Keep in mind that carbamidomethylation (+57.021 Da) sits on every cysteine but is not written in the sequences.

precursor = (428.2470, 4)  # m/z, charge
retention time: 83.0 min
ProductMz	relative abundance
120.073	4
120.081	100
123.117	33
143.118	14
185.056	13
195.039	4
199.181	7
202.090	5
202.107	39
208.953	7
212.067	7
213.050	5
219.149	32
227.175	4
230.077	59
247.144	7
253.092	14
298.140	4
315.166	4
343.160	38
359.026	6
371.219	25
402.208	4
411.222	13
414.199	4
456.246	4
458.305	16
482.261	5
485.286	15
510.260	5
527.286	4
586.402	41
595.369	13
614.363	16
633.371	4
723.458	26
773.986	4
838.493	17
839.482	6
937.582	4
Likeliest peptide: DNLIAVFVDHGLLRK, 0.99
Modified residues: none
Error: -2.1 ppm
Explained intensity: 60%
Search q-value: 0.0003
Neutral mass: 1708.959 Da
Order not fixed by the main ion series: D1-N2, V6-F7, G11-K15
Annotated peaks:
| m/z | ion |
|---|---|
| 120.08 | Imm-F |
| 199.18 | int(LI-CO) |
| 212.07 | b(2)-H2O |
| 213.05 | b(2)-NH3 |
| 219.15 | int(VF-CO) |
| 227.18 | int(LI) |
| 230.08 | b(2) |
| 247.14 | int(VF) |
| 253.09 | int(DH) |
| 315.17 | a(3) |
| 343.16 | b(3) |
| 456.25 | b(4) |
| 510.26 | b(5)-NH3 |
| 527.29 | b(5) |
| 586.40 | y(5) |
| 723.46 | y(6) |
| 838.49 | y(7) |
| 937.58 | y(8) |

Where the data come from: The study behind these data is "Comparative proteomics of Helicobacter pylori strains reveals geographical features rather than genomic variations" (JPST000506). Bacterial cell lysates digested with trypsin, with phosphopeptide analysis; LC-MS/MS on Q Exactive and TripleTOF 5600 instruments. Recorded for this sample: organism: Helicobacter pylori. Proteins were proteolysed with trypsin.